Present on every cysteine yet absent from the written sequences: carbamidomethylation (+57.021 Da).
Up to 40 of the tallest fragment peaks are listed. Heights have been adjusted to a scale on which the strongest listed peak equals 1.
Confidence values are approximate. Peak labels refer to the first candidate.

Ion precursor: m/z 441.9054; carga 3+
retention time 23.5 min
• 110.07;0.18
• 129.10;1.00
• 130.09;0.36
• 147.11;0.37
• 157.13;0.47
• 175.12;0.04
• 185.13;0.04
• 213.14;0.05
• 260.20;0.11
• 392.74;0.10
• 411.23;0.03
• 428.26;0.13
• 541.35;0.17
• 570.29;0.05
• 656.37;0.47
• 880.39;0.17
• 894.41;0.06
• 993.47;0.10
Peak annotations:
y1 +K	147.11
y2 +L	260.20
y10++	570.29
b2 +AI	185.13
b8	894.41
b9 +V	993.47
y1-H2O	129.10
y1-NH3	130.09
a2	157.13
Imm-H	110.07
Leading candidate: AIHDRDDAVALK
Certainty: 0.90
Mods: none
Chemical formula: C56H94N18O19
Error: +0.1 ppm
Explained intensity: 70%
Bonds covered: 5 of 11
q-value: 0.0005
Protein match: 50S ribosomal protein L9 (rplI, A0ACD4B6M7)
Precursor neutral mass: 1322.694 Da
Order taken from the database: A1-I2, H3-A8

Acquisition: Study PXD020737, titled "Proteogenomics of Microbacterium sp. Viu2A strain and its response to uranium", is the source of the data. Taxonomy: Microbacterium sp. Proteins separated briefly by SDS-PAGE, excised as polyacrylamide bands, trypsin-digested; peptides analysed by nanoLC-MS/MS on a Q Exactive HF with a 180-min gradient. The digesting enzyme was trypsin. Acquisition instrument: Q Exactive HF.